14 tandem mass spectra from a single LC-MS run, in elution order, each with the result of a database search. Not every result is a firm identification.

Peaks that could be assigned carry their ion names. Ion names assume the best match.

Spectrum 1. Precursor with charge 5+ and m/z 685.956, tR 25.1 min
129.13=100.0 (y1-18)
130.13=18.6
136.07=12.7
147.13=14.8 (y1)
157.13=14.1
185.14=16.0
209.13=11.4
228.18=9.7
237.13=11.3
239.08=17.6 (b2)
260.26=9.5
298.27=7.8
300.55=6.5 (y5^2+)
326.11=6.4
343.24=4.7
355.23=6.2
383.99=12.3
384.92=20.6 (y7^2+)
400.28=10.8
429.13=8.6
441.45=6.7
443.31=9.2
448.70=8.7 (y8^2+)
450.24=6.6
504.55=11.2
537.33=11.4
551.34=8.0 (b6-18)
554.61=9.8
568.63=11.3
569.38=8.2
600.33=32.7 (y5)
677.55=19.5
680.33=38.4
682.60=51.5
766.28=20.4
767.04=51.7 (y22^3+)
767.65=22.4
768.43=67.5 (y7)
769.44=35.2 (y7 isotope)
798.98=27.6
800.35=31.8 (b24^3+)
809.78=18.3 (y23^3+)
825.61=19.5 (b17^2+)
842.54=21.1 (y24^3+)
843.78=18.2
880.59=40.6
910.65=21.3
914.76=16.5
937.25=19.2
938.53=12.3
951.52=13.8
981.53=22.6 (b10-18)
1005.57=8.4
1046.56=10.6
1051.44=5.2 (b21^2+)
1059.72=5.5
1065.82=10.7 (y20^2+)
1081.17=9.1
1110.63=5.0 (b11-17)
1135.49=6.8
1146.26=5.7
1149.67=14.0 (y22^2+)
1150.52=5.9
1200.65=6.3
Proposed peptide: HTATSAMLSVKPAGPEAPRPTPEAMKPAPNNQK at M+1 90%
PTMs: none
Chemical formula: C147H242N44O46S2
Observed mass: 3424.744 Da (M+1 peak)

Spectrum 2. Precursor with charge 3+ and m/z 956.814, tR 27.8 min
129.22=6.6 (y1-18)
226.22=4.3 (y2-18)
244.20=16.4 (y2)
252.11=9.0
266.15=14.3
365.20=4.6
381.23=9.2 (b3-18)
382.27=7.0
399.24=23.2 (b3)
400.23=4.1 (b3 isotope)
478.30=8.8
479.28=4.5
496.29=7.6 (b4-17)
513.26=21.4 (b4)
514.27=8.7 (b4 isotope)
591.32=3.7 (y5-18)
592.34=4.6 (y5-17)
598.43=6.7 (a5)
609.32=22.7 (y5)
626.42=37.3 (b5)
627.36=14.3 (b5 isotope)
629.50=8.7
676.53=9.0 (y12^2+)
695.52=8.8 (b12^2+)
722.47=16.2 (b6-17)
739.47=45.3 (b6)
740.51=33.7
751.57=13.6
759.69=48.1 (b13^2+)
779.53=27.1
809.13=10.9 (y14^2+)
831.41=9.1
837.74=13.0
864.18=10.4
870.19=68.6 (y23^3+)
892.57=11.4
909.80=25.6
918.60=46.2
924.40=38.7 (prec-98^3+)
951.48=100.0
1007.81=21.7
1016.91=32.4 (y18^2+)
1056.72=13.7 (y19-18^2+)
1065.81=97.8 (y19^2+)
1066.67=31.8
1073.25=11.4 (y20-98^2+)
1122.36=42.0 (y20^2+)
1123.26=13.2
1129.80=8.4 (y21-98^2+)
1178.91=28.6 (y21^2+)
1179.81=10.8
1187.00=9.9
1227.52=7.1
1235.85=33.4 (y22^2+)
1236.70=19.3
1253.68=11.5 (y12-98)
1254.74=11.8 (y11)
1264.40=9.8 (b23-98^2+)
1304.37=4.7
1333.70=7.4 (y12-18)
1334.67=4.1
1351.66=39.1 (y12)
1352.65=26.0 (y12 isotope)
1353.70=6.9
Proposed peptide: FNHNLLPSETVHKPELSSKTPTS[Phospho]PK 65%; FNHNLLPSETVHKPELSSKT[Phospho]PTSPK 15%; FNHNLLPSETVHKPELSS[Phospho]KTPTSPK 10%; FNHNLLPSETVHKPELSSKTPT[Phospho]SPK 5%
Localization is not certain.
Observed mass: 2867.420 Da

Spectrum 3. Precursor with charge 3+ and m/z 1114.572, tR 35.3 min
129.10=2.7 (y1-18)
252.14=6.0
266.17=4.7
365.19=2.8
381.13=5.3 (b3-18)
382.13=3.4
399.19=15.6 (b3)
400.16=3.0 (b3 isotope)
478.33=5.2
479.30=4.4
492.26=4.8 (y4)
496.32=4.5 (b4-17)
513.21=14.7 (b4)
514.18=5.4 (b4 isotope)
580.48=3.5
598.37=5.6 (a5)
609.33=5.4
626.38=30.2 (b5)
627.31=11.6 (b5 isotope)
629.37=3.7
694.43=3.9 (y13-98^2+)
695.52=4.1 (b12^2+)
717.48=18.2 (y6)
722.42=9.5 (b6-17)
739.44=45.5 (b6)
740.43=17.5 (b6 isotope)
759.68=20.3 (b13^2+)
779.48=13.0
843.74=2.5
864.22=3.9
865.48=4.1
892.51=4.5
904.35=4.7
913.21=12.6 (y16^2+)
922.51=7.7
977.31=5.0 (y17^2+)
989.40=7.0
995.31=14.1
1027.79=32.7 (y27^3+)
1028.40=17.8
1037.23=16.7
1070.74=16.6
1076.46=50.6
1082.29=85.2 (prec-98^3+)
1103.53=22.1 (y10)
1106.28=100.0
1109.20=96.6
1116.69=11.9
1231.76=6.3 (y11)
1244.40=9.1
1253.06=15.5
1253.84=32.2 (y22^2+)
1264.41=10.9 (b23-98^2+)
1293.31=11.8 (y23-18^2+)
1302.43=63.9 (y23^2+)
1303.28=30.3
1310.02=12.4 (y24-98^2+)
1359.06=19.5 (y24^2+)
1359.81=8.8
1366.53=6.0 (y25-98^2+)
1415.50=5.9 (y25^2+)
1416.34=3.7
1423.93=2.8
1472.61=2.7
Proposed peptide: FNHNLLPSETVHKPELS[Phospho]SKTPTSPKTLMK 40%; FNHNLLPSETVHKPELSS[Phospho]KTPTSPKTLMK 35%; FNHNLLPSETVHKPELSSKTPTS[Phospho]PKTLMK 15%
Localization is not certain.
Observed mass: 3340.694 Da

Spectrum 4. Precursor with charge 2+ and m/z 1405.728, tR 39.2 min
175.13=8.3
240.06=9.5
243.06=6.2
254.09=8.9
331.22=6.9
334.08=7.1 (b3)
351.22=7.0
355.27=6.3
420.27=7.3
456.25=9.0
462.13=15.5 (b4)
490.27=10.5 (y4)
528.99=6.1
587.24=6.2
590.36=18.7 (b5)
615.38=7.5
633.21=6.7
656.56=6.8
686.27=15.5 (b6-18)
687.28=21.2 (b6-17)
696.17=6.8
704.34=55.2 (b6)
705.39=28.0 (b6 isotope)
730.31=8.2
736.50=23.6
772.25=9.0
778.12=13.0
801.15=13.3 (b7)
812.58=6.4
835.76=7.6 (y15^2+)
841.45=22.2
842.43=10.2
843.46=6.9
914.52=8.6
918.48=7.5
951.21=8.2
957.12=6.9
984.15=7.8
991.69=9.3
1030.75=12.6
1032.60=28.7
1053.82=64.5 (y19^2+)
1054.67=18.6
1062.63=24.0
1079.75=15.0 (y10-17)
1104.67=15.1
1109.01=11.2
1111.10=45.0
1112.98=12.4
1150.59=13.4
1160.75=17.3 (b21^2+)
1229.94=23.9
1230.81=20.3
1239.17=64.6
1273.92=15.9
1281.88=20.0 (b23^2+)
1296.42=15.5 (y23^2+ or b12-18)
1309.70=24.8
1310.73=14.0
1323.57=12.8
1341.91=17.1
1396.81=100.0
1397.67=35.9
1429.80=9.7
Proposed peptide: FADQKNPPNQSSNERPPSLLVIETK at M+1 85%
PTMs: none
Chemical formula: C122H197N35O41
Observed mass: 2809.441 Da (M+1 peak)

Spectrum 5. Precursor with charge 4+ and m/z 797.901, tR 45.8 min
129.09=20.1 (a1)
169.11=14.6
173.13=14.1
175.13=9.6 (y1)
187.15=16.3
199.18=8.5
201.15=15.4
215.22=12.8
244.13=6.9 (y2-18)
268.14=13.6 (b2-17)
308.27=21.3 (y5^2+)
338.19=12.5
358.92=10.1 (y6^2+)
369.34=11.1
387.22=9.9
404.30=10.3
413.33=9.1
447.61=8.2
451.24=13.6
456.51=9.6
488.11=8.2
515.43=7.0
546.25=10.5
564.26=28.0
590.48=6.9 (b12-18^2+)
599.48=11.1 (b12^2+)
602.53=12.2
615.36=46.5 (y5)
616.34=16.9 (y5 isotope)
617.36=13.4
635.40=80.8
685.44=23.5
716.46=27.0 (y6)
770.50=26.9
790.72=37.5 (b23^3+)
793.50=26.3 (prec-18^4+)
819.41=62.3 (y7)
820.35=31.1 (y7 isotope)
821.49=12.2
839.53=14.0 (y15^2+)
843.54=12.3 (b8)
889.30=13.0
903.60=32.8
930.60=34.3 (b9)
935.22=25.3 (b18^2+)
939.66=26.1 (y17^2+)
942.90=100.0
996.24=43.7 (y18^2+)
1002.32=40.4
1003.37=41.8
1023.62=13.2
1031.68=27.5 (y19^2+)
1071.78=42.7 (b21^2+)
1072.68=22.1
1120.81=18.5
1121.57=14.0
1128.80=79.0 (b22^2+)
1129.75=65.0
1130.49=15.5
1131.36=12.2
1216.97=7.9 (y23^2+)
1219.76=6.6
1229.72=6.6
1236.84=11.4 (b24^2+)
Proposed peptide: RQGLAETSSPVAISLRSDGSENLCTPQQSR at M+1 90%
PTMs: none
Chemical formula: C129H219N43O49S
Observed mass: 3187.575 Da (M+1 peak)

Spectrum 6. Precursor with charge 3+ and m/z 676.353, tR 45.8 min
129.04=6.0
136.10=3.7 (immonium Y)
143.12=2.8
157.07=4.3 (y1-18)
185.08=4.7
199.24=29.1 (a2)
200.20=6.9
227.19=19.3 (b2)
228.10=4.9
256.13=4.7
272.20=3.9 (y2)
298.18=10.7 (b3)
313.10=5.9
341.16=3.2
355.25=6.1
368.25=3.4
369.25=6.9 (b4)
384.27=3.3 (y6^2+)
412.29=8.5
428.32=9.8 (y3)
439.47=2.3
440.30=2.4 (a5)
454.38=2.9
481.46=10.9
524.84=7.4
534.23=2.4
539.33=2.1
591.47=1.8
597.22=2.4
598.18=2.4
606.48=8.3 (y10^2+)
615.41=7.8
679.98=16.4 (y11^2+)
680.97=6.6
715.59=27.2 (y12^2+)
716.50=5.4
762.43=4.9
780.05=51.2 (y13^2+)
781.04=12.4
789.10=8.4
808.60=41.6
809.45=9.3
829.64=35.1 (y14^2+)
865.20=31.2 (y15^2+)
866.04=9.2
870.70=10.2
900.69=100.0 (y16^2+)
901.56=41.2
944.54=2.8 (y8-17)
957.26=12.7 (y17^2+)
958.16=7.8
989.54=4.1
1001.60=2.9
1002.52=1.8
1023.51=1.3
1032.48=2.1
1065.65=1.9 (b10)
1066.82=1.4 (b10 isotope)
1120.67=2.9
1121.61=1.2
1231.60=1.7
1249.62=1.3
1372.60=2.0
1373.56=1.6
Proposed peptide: LLAAVEAFYSPPSHDRPR at M+1 90%
PTMs: none
Chemical formula: C92H140N26O26
Observed mass: 2026.037 Da (M+1 peak)

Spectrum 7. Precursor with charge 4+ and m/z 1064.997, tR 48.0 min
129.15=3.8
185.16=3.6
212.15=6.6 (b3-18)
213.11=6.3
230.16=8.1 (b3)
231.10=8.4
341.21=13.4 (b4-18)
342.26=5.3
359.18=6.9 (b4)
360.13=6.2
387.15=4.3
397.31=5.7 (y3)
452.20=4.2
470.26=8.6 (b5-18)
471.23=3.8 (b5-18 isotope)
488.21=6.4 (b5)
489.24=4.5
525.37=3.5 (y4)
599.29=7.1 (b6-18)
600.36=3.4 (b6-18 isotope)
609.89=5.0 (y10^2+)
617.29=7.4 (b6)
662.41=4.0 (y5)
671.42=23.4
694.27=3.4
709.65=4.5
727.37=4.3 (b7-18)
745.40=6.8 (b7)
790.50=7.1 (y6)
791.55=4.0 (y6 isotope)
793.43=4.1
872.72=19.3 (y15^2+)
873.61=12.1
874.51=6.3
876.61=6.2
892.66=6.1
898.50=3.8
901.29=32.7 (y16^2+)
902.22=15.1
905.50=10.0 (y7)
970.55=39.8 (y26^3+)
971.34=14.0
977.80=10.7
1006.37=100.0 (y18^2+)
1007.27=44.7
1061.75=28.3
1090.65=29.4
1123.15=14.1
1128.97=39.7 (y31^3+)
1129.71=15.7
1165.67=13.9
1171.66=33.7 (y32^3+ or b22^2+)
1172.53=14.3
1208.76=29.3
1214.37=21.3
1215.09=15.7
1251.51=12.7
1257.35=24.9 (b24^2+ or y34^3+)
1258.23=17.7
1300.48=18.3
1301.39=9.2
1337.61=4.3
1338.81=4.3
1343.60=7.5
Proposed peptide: GATEEEQQDSGSEPRGDEDDIPLGPQSNVSLLDQHQHLK at M+1 70%; GATEEEQQDSGSEPRGDEDDIPLGPQSN[Deamidated]VSLLDQHQHLK 5%
Deamidation and a 13C precursor both add about 1 Da.
Observed mass: 4255.959 Da (M+1 peak)

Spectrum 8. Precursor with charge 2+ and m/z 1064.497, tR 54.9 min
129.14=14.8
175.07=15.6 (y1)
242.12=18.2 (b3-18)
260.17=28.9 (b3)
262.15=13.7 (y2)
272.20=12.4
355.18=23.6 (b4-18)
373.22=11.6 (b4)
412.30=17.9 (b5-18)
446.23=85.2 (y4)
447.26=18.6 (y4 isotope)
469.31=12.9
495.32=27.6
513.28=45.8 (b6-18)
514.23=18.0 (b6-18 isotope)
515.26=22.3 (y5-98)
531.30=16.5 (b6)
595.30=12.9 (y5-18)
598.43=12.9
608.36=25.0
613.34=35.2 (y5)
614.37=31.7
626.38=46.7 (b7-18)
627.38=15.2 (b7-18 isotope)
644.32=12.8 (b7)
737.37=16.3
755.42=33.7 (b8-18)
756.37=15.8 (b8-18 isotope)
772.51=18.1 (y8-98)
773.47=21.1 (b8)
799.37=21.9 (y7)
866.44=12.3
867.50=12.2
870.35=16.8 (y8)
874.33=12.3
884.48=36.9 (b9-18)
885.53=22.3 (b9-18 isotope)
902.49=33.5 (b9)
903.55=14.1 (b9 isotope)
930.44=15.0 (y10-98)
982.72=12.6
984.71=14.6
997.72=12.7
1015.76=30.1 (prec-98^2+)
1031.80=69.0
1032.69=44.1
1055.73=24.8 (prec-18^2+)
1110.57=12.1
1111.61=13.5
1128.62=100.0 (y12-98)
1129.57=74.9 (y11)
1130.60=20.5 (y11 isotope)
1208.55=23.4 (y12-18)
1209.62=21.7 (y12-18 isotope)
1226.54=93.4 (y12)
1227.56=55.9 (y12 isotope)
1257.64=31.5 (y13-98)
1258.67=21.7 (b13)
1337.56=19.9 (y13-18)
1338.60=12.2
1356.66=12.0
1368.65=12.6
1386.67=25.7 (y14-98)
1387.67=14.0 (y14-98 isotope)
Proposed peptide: TGTLGTLEEPTGTASVS[Phospho]PSSR 95%
PTMs: phosphorylation on S17
Chemical formula: C84H143N24O38P
Observed mass: 2126.979 Da

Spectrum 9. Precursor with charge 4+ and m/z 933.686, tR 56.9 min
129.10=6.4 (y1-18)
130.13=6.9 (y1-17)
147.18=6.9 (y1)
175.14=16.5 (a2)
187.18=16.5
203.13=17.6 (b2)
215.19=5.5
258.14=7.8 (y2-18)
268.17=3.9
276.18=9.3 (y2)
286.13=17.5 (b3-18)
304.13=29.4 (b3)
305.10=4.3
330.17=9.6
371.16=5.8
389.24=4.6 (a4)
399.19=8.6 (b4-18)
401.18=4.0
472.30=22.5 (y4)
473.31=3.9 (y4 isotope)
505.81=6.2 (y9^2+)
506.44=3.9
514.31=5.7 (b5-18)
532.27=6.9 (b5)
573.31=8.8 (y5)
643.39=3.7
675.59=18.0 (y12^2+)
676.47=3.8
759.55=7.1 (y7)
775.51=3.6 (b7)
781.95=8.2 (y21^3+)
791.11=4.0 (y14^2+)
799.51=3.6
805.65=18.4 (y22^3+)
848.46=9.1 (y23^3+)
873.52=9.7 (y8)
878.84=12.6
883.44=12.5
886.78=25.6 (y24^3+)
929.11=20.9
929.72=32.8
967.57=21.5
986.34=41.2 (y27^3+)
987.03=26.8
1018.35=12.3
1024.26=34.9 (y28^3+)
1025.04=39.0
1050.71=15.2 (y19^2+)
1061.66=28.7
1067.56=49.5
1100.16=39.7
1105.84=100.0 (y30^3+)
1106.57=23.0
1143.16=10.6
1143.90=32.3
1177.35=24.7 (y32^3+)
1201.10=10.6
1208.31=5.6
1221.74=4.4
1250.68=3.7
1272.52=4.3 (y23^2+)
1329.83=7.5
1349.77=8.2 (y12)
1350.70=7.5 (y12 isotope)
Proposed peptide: MATLDENGNQNEASRPGFAFCQPLEHNSVTPVEK at M+1 45%; MATLDENGNQNEASRPGFAFCQ[Deamidated]PLEHNSVTPVEK 10%; MATLDENGNQN[Deamidated]EASRPGFAFCQPLEHNSVTPVEK 10%; MATLDEN[Deamidated]GNQNEASRPGFAFCQPLEHNSVTPVEK 5%
Observed mass: 3730.715 Da (M+1 peak)

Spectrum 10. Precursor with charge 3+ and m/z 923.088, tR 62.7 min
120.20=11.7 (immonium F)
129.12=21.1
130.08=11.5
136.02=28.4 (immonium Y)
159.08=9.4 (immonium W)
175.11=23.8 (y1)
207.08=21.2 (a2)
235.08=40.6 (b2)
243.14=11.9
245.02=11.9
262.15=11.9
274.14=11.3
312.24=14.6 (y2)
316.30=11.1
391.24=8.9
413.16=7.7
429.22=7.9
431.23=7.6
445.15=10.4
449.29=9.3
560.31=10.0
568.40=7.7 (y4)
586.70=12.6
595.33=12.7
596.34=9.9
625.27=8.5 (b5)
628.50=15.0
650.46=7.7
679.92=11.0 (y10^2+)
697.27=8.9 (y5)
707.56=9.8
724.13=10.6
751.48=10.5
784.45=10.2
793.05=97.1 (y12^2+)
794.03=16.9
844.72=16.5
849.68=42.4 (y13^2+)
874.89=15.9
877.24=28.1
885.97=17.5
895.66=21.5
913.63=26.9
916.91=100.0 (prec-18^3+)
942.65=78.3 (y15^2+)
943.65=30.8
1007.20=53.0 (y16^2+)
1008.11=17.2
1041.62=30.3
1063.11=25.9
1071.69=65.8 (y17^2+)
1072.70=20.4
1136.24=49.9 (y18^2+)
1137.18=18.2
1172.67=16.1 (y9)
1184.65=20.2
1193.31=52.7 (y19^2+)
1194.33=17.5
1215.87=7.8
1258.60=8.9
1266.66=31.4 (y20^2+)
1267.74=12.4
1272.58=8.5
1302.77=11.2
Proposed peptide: YAFNEEEGELPEWFAQEEKQHR at M+1 99%
PTMs: none
Chemical formula: C124H172N32O41
Observed mass: 2766.242 Da (M+1 peak)

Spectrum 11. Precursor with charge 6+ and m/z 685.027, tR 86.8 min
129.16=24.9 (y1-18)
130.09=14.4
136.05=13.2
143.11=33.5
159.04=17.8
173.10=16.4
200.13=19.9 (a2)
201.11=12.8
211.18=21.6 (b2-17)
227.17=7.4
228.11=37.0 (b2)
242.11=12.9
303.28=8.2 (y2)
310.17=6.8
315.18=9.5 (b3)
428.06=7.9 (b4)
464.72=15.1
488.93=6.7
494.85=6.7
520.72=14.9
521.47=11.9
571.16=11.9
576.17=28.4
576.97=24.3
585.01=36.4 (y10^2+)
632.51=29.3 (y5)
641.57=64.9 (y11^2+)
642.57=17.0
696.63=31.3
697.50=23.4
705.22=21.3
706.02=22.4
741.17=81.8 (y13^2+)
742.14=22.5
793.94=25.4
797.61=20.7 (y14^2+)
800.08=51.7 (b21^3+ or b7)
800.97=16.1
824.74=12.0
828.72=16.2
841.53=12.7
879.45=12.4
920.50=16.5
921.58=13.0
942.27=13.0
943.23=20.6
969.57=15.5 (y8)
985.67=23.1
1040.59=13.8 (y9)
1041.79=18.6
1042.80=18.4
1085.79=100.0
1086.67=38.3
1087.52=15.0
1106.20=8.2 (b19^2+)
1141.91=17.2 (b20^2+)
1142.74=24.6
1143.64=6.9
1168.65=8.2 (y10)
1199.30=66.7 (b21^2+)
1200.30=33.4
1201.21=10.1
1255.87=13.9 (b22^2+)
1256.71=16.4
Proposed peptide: VQSLQDEVAFLRSNHEEEVADLLAQIQASHITVERK at M+2 85%
PTMs: none
Chemical formula: C177H288N52O60
Observed mass: 4104.118 Da (M+2 peak)

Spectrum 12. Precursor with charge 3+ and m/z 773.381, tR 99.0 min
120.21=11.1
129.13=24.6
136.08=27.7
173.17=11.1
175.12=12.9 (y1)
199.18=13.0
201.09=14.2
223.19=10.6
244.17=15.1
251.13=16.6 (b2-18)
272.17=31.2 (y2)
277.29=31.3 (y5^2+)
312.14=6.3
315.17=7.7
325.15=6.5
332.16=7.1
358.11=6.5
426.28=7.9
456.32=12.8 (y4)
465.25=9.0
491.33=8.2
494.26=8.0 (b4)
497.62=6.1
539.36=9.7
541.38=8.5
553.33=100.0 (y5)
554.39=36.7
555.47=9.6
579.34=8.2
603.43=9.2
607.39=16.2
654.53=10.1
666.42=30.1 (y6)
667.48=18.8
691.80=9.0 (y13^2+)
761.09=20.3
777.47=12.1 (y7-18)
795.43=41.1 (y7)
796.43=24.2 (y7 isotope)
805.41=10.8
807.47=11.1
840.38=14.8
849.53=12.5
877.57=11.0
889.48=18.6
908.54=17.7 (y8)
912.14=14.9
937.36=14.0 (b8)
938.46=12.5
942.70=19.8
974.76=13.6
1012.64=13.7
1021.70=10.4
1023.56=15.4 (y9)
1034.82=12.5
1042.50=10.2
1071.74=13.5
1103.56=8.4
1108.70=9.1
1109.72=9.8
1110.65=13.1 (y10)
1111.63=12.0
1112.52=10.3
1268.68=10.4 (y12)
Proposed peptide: TS[Phospho]PQLSENLGTSDLELPAIPR 90%; T[Phospho]SPQLSENLGTSDLELPAIPR 5%
Localization is not certain.
PTMs: phosphorylation on S2
Chemical formula: C96H161N26O38P
Observed mass: 2317.121 Da

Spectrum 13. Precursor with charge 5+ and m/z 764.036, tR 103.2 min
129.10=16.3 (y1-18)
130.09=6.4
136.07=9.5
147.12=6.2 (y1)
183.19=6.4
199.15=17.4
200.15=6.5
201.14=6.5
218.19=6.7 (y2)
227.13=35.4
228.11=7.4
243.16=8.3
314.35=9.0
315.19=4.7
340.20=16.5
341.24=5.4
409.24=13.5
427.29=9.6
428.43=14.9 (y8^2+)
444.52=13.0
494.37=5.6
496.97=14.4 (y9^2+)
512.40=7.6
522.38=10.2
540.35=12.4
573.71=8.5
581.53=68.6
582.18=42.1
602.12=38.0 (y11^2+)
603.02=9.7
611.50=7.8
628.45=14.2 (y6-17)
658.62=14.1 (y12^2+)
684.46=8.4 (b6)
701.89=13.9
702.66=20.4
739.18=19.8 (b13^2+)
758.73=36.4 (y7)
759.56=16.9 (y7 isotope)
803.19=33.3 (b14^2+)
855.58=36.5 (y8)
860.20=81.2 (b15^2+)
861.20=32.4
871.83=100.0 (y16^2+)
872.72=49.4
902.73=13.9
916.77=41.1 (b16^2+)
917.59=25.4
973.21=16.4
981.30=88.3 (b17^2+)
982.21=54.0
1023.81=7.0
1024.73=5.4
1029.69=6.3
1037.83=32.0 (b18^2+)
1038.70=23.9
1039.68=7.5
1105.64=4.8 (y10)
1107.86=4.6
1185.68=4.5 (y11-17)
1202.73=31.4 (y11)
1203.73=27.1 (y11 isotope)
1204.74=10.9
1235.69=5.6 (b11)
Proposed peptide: KIAELEMGLLHLQQNIEIPEISLPIHPIITNVAK at M+1 85%
PTMs: none
Chemical formula: C174H292N44O49S
Observed mass: 3815.144 Da (M+1 peak)

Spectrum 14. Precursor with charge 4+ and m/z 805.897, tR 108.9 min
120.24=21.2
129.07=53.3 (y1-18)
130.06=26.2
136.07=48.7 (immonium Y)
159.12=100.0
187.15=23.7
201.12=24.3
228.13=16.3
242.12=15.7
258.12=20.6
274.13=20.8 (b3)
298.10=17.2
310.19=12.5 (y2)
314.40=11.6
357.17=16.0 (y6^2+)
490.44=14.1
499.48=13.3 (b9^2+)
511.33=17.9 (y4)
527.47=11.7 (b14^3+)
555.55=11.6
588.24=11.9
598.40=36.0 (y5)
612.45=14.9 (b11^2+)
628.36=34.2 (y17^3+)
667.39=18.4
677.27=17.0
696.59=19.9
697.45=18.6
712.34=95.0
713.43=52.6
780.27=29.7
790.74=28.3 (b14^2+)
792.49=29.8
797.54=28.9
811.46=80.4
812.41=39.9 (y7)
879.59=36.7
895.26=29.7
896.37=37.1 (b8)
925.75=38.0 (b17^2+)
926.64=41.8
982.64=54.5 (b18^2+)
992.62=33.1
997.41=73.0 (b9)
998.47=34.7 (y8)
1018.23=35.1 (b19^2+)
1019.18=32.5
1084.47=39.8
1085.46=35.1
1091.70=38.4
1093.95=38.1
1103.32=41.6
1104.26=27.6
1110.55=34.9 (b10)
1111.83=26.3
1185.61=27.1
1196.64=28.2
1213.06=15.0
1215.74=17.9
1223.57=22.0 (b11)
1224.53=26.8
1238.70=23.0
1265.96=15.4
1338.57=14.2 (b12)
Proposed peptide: SADLEHDQTLLDKLVDGLATSWVN[Deamidated]SSNYK 90%
PTMs: deamidation on N24
Chemical formula: C140H218N36O51
Observed mass: 3219.559 Da

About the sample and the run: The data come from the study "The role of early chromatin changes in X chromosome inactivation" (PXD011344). The sample is from Mus musculus. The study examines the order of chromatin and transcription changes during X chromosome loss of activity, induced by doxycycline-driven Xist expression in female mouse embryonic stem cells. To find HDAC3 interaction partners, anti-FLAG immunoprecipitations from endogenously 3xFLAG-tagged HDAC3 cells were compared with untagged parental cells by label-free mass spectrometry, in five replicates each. Sample details: strain: TX1072 female embryonic stem cell line or derived clone; material: embryonic stem cell nuclear extract; extract: anti-FLAG immunoprecipitation, on-bead digest. Protease used: trypsin. Spectra from Orbitrap Fusion, fragmentation method HCD. MS2 resolution: low (0.5 m/z tolerance).